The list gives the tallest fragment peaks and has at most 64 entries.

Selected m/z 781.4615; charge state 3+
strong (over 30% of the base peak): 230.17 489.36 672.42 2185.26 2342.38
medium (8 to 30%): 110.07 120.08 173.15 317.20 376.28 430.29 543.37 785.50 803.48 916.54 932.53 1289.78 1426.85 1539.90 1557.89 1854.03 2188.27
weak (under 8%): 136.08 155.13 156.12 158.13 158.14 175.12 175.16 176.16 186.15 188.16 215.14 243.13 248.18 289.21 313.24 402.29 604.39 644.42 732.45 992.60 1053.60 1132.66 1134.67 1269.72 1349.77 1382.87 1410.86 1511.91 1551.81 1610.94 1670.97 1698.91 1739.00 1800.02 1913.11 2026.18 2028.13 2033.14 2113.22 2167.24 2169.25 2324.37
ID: [+229.1629]-SILEIMHK[+229.1629]EAQDIK[+229.1629] - 99%
Modified residues: a TMT 6/10/11-plex tag on the N-terminus, a TMT 6/10/11-plex tag on K8 and a TMT 6/10/11-plex tag on K14; Calculated mass: 2341.3648 Da; Mass error: -0.9 ppm; Explained intensity: 74%; Cleavages seen: 13 of 13; Protein: Insulin-like growth factor 2 mRNA-binding protein 3 (IGF2BP3, O00425); Location: 259-272; Precursor neutral mass: 2341.363 Da; Order not shown by the fragments: none
Peak assignments: 110.07 -> H immonium; 215.14 -> int. LE-CO; 230.17 -> tag ion; 243.13 -> int. LE; 289.21 -> a1; 317.20 -> b1; 376.28 -> y1; 402.29 -> a2; 430.29 -> b2; 489.36 -> y2; 543.37 -> b3; 604.39 -> y3; 644.42 -> a4; 672.42 -> b4; 732.45 -> y4; 785.50 -> b5; 803.48 -> y5; 916.54 -> b6; 932.53 -> y6; 1053.60 -> b7; 1289.78 -> y7; 1382.87 -> a8; 1410.86 -> b8; 1426.85 -> y8; 1511.91 -> a9; 1539.90 -> b9; 1557.89 -> y9; 1610.94 -> b10; 1670.97 -> y10; 1739.00 -> b11; 1800.02 -> y11; 1854.03 -> b12; 1913.11 -> y12; 2026.18 -> y13; 2342.38 -> parent

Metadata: Taxon: Homo sapiens. Recorded for this sample: strain: iPSC line with NKX2-1 GFP and SFTPC tdTomato reporters; material: iPSC-derived alveolar epithelial type 2 cells; genotype: doxycycline-inducible KRAS G12D in AAVS1; extract: whole proteome; tmt mix: doxycycline vs vehicle. The proteins underwent trypsin digestion. The spectra were recorded on Q Exactive HF-X. Fragment m/z values are singly charged equivalents where a charge could be assigned, and as recorded otherwise.